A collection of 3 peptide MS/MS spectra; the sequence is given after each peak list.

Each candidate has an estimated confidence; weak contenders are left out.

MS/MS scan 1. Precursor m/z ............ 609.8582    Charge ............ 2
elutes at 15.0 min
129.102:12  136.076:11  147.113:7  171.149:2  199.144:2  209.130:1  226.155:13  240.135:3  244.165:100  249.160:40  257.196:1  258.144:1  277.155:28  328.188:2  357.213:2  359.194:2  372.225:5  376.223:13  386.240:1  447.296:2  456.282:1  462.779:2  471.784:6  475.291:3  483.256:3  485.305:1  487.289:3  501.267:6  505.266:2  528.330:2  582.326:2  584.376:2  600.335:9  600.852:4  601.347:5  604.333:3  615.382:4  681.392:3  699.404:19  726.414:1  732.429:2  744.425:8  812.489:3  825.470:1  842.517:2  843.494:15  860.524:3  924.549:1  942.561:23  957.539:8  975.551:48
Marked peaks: y1 +K = 147.113, y2 +P = 244.165, y3 +D = 359.194, y4 +K = 487.289, y5 +K = 615.382, y6 +E = 744.425, y7 +V = 843.494, y8 +V = 942.561, y8²⁺ = 471.784, y9²⁺ +I = 528.330, b2 +YI = 277.155, b3 +V = 376.223, b4 +V = 475.291, b5 +E = 604.333, b6 +K = 732.429, b7 +K = 860.524, b8 +D = 975.551, y1-H2O = 129.102, y2-H2O = 226.155, y6-H2O = 726.414, y8-H2O = 924.549, y8-H2O²⁺ = 462.779, b7-H2O = 842.517, b8-H2O = 957.539, a2 = 249.160, a4 = 447.296, precursor-H2O²⁺ = 600.852, precursor-NH3²⁺ = 601.347, int(VV-CO) = 171.149, int(VV) = 199.144, int(EK-H2O) = 240.135, int(KK) = 257.196, int(EK) = 258.144, int(VVE) = 328.188, int(VEK) = 357.213, int(KKD) = 372.225, int(EKK) = 386.240, int(VVEK) = 456.282, int(VEKK) = 485.305, int(EKKD) = 501.267, Y immonium = 136.076
Rank 1: YIVVEKKDPK
Probability: 0.99
Precursor error: -0.1 ppm
Cleavages seen: 9 of 9
Order not fixed by the main ion series: none

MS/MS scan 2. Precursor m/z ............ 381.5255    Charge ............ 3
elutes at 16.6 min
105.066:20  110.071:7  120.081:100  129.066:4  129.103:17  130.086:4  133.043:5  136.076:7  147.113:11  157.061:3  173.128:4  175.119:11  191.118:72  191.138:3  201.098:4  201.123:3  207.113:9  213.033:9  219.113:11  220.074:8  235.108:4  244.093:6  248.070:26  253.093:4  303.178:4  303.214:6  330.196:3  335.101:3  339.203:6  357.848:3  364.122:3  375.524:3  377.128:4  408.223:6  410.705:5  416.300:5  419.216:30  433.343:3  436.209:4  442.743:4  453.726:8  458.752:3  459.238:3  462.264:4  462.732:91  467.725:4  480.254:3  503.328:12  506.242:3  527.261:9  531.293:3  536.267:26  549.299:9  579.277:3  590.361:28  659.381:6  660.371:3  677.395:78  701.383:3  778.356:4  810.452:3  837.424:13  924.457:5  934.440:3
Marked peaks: y1 +K = 147.113, y2 +R = 303.214, y3 +L = 416.300, y4 +S = 503.328, y5 +S = 590.361, y6 +S = 677.395, y6²⁺ = 339.203, y7 +C(cam) = 837.424, y7²⁺ = 419.216, y8 +S = 924.457, y8²⁺ = 462.732, y9²⁺ +F = 536.267, y9³⁺ = 357.848, b2 +AF = 219.113, y1-H2O = 129.103, y1-NH3 = 130.086, y6-H2O = 659.381, y6-NH3 = 660.371, y6-H2O²⁺ = 330.196, y7-NH3²⁺ = 410.705, y8-H2O²⁺ = 453.726, y9-H2O²⁺ = 527.261, a2 = 191.118, precursor-H2O³⁺ = 375.524, int(SL-CO) = 173.128, int(SL) = 201.123, int(FS-CO) = 207.113, int(SC(cam)-CO) = 220.074, int(FS) = 235.108, int(SC(cam)) = 248.070, int(SC(cam)S) = 335.101, F immonium = 120.081, C(cam) immonium = 133.043
Rank 1: AFSC(cam)SSSLRK
Probability: 0.99
Precursor error: -0.3 ppm
Cleavages seen: 9 of 9
Order not fixed by the main ion series: none

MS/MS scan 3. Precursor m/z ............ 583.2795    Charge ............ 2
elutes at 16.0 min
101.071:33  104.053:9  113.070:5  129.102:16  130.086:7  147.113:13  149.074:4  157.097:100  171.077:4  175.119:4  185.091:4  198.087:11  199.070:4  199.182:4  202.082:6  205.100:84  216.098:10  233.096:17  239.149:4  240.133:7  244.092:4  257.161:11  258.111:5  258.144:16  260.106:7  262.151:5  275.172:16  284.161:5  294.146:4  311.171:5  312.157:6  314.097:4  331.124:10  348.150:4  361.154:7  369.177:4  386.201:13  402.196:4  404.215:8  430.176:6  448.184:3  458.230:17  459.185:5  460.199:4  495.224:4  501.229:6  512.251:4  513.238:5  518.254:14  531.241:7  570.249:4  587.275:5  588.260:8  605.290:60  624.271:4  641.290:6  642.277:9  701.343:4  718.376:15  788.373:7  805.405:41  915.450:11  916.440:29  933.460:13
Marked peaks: y1 +K = 147.113, y2 +Q = 275.172, y3 +E = 404.215, y4 +N = 518.254, y5 +S = 605.290, y6 +I = 718.376, y7 +S = 805.405, y8 +Q = 933.460, b2 +TM = 233.096, b3 +Q = 361.154, b4 +S = 448.184, y1-H2O = 129.102, y1-NH3 = 130.086, y2-H2O = 257.161, y2-NH3 = 258.144, y3-H2O = 386.201, y4-NH3 = 501.229, y5-H2O = 587.275, y5-NH3 = 588.260, y5-H2O²⁺ = 294.146, y6-NH3 = 701.343, y7-NH3 = 788.373, y8-H2O = 915.450, y8-NH3 = 916.440, y8-H2O²⁺ = 458.230, b4-H2O = 430.176, a2 = 205.100, int(QS-H2O) = 198.087, int(SN) = 202.082, int(QS) = 216.098, int(NE) = 244.092, int(EQ) = 258.111, int(MQ) = 260.106, int(SNE) = 331.124, int(SISN) = 402.196, int(SNEQ) = 459.185, Q immonium = 101.071, M immonium = 104.053
Rank 1: TMQSISNEQK
Probability: 0.99
Precursor error: -0.0 ppm
Cleavages seen: 8 of 9
Order not fixed by the main ion series: T1-M2

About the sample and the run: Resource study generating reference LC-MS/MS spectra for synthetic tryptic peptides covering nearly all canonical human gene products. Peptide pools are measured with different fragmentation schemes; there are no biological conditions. Fragmentation method: HCD. The sample consists of synthetic peptides.